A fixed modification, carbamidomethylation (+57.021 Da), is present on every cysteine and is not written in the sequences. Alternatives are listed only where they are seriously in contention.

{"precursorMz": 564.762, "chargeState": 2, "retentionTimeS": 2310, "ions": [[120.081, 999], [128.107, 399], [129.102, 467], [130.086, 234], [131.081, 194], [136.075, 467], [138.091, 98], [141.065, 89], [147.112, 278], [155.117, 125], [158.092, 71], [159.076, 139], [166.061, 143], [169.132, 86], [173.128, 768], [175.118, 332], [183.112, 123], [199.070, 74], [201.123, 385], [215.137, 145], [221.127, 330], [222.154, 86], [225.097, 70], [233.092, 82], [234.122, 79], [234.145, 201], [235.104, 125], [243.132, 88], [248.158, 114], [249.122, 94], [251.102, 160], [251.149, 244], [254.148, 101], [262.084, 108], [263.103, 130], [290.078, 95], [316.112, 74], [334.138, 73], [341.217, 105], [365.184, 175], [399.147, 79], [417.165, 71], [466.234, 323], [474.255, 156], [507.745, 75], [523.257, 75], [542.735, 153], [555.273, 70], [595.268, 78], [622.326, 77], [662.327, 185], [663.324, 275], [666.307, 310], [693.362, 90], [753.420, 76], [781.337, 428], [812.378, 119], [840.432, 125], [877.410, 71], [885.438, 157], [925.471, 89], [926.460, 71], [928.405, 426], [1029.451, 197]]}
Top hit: VTFDAETMSK (near certain)
Matched intensity: 51%
Bonds covered: 9 of 9
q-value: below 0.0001
Protein match: Telomerase-binding protein EST1A (Smg6, P61406)
Species: Mus musculus
Precursor neutral mass: 1127.509 Da
Order not shown by the fragments: none
Explained peaks: 120.08 (immonium F), 129.10 (y1-H2O), 130.09 (y1-NH3), 147.11 (y1), 173.13 (a2), 183.11 (b2-H2O), 201.12 (b2), 221.13 (int. TF-CO), 234.15 (y2), 249.12 (int. TF), 263.10 (int. FD), 316.11 (int. DAE), 334.14 (int. FDA), 365.18 (y3), 466.23 (y4), 595.27 (y5), 666.31 (y6), 781.34 (y7), 928.41 (y8), 1029.45 (y9)

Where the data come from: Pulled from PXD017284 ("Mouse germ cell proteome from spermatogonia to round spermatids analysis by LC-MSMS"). Taxon: Mus musculus. Protease for the digest: trypsin. Instrument: Q Exactive HF (fragmentation by HCD).